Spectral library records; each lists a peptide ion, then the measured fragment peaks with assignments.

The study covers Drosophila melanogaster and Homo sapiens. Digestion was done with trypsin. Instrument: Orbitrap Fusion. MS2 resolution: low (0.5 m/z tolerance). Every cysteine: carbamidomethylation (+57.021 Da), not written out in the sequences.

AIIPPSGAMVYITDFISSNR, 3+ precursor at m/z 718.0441
```
120.06: 6464 (imm(F))
136.04: 7587 (imm(Y))
157.04: 5507 (a2 or y1-H2O)
175.10: 1877 (y1)
185.05: 9999 (b2)
211.14: 1689
249.13: 1614
282.09: 1910
298.23: 3112 (b3)
376.17: 2680 (y3)
410.18: 1782
463.20: 6757 (y4)
464.12: 3032
509.21: 1632
541.14: 2496
576.20: 6489 (y5)
577.13: 2900 (y5 isotope)
640.12: 3667
641.11: 2129
680.68: 2146
707.33: 2627 (b8)
723.19: 4917 (y6 or y12 2+)
724.20: 1719
753.22: 1853
803.20: 3427
804.24: 3261
838.27: 6591 (y7 or b9)
839.21: 2802
916.34: 2661
928.14: 9037 (y17 2+)
928.85: 9857
937.32: 1688 (b10)
938.30: 1910
939.32: 8671 (y8)
940.32: 4235 (y8 isotope)
941.31: 2180
972.20: 3452
1053.42: 2044
1101.40: 1725
1133.34: 2551
```
Confidence: 99%